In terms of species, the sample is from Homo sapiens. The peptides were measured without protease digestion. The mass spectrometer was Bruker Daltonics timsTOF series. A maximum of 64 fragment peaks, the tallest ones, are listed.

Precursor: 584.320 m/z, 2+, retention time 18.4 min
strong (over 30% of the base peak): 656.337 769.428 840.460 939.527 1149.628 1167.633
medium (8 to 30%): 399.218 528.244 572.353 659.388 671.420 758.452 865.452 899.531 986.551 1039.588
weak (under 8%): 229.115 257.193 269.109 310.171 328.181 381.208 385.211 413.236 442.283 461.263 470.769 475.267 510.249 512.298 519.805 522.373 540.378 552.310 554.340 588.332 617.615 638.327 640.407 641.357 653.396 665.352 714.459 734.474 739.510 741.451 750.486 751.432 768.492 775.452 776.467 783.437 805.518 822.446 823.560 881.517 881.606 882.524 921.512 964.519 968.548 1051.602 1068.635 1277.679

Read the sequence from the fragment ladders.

The precursor has m/z 584.320 and charge 2+, which gives a neutral mass of 1166.625 Da.

The y ladder begins at 19.018 (water plus a proton) and is read from the C-terminus:
y2 269.109: +250.091 = a mass that would fit C + F, or S + Y
y4 528.244: +259.135 = a mass that would fit K + M
y5 656.337: +128.093 = K
y6 769.428: +113.091 = L/I
y7 840.460: +71.032 = A
y8 939.527: +99.067 = V
From the end of the y ladder to the whole peptide (MH+): 228.11 = a mass that would fit D + L/I, or E + V, or M + P, or N + N

b ions in order from the N-terminus, measured from a proton (1.007):
b2 229.115: +228.108 = a mass that would fit D + L/I, or E + V, or M + P
b3 328.181: +99.066 = V
b4 399.218: +71.037 = A
b5 512.298: +113.080 = L/I
b6 640.407: +128.109 = K
b7 768.492: +128.085 = K
b8 899.531: +131.039 = M
b9 986.551: +87.020 = S
Taking water and the last b ion from MH+ leaves 163.07 = Y

Putting the steps together: <gap 228.108>VALKKMSY. This is not a full sequence. L = Leu or Ile.

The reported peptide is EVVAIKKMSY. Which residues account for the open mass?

Gap 228.108 -> EV (228.111)
Whole peptide: calculated 1166.637 Da, measured 1166.625.

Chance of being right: 0.99
Peak assignments: y_2 +SY 269.109, y_4 +KM 528.244, y_5 +K 656.337, y_6 +I 769.428, y_6 2+ 385.211, y_7 +A 840.460, y_8 +V 939.527, y_9 2+ +V 519.805, b_2 +EV 229.115, b_3 +V 328.181, b_4 +A 399.218, b_5 +I 512.298, b_6 +K 640.407, b_7 +K 768.492, b_8 +M 899.531, b_9 +S 986.551, y_4-H2O 510.249, y_5-H2O 638.327, y_6-H2O 751.432, y_7-H2O 822.446, y_8-H2O 921.512, y_8-H2O 2+ 461.263, b_3-H2O 310.171, b_4-H2O 381.208, b_7-H2O 750.486, b_8-H2O 881.517, b_8-NH3 882.524, b_9-H2O 968.548, parent 1167.633, internal-KK 257.193, internal-KKMS 475.267